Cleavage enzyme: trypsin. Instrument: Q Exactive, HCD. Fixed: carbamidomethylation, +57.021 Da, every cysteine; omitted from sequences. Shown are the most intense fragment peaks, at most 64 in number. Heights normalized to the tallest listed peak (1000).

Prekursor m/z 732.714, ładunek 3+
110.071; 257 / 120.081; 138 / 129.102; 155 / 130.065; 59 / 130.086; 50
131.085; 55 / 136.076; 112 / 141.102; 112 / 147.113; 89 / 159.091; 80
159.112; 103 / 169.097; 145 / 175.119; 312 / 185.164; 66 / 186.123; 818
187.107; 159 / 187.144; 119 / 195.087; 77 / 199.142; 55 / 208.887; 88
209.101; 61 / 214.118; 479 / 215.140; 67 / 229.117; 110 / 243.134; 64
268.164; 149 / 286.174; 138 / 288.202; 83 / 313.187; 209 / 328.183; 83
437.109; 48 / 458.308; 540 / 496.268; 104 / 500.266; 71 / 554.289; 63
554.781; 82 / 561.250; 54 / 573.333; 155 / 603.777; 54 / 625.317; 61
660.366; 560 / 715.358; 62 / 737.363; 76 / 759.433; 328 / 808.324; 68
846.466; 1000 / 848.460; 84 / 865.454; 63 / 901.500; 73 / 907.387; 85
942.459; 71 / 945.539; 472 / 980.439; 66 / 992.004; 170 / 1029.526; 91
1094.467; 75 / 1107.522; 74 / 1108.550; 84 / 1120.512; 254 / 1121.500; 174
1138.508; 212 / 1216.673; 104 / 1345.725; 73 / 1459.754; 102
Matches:
  NVVSEAHNEGTIVSVSDGIIR, probability 99%
Chemical formula: C92H154N28O34
Theoretical neutral mass: 2195.1182 Da
Matched intensity: 73%
Backbone bonds with an ion: 14 of 20
Precursor neutral mass: 2195.120 Da
Termini: one end was not made by the enzyme
What each peak is: 110.071 immonium H | 159.112 int(VS-CO) | 169.097 int(VS-H2O) | 175.119 y1 | 186.123 a2 | 187.107 int(VS) | 187.144 int(TI-CO) | 199.142 int(VV) | 209.101 int(AH) | 214.118 b2 | 215.140 int(TI) | 268.164 int(VVS-H2O) | 286.174 int(VVS) | 288.202 y2 | 313.187 b3 | 458.308 y4 | 561.250 b11-NH3^2 | 573.333 y5 | 660.366 y6 | 737.363 b7 | 759.433 y7 | 846.466 y8 | 942.459 y18^2 | 945.539 y9 | 980.439 b9 | 992.004 y19^2 | 1120.512 b11-H2O | 1138.508 b11 | 1216.673 y12 | 1345.725 y13 | 1459.754 y14